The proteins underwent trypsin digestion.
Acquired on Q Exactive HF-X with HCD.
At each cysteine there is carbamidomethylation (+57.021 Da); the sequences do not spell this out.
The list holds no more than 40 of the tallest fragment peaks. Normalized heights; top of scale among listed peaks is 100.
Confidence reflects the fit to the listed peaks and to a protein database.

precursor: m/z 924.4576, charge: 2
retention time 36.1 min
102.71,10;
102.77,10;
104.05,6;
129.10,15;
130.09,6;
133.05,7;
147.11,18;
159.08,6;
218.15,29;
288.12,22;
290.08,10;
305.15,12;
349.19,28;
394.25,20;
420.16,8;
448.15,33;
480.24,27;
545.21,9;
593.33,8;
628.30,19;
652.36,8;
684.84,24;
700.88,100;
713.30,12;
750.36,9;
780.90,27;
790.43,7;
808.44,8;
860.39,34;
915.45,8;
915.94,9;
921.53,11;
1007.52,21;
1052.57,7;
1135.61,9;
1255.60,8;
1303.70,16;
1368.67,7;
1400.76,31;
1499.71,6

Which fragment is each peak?
104.05 imm. M | 129.10 y1-H2O | 130.09 y1-NH3 | 133.05 imm. C(cam) | 147.11 y1 | 159.08 b2 | 218.15 y2 | 288.12 b3 | 290.08 internal EC | 349.19 y3 | 394.25 internal PPAK | 420.16 a4 | 448.15 b4 | 480.24 y4 | 545.21 b5 | 593.33 y5 | 628.30 b13²⁺ | 652.36 y13²⁺ | 684.84 b14²⁺ | 700.88 y14²⁺ | 713.30 b7 | 750.36 b15²⁺ | 780.90 y15²⁺ | 915.45 precursor-H2O²⁺ | 915.94 precursor-NH3²⁺ | 1007.52 y10 | 1135.61 y11 | 1303.70 y13 | 1368.67 b14 | 1400.76 y14 | 1499.71 b15

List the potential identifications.
1. TGECPPAKGTNAALMMAK (confidence 99%)

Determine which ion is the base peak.
The ion observed at m/z 700.88 is y14²⁺. It represents the last 14 residues (PPAKGTNAALMMAK), charge 2+.